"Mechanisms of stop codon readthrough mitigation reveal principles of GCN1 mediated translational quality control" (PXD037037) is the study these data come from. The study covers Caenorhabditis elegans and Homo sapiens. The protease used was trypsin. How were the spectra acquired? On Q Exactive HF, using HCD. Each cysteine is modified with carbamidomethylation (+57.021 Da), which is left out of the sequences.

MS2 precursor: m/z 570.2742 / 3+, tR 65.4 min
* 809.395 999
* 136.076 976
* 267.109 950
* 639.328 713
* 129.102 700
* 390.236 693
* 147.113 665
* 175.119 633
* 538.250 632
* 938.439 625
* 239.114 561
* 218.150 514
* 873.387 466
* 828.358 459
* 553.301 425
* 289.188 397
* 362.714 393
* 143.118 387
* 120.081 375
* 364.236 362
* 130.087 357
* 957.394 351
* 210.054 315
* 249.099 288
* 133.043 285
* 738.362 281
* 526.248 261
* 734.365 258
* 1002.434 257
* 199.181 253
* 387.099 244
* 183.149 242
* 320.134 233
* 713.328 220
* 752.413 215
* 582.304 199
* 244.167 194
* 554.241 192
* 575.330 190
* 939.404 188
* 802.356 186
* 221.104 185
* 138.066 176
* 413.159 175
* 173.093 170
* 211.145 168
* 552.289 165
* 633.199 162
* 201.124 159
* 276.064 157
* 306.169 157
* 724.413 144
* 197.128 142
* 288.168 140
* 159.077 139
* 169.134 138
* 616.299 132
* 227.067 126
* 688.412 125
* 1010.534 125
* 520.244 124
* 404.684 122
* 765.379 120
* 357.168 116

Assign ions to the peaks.
y1: 147.113
y2: 218.150
y3: 289.188
y4: 390.236
y5: 553.301
y6: 713.328
y6++: 357.168
y7: 828.358
y8: 957.394
b3: 364.236
b5: 582.304
b6: 639.328
b7: 752.413
y1-H2O: 129.102
y1-NH3: 130.087
y2-NH3: 201.124
b6-CH4SO: 575.330
b7-CH4SO: 688.412
a2: 199.181
a7: 724.413
int. HM[Oxidation]AG: 413.159
imm C(cam): 133.043
imm Y: 136.076

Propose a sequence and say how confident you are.
LLHM[Oxidation]AGIEDCYTAAK
ID confidence: almost certain, 99%
Not ruled out: none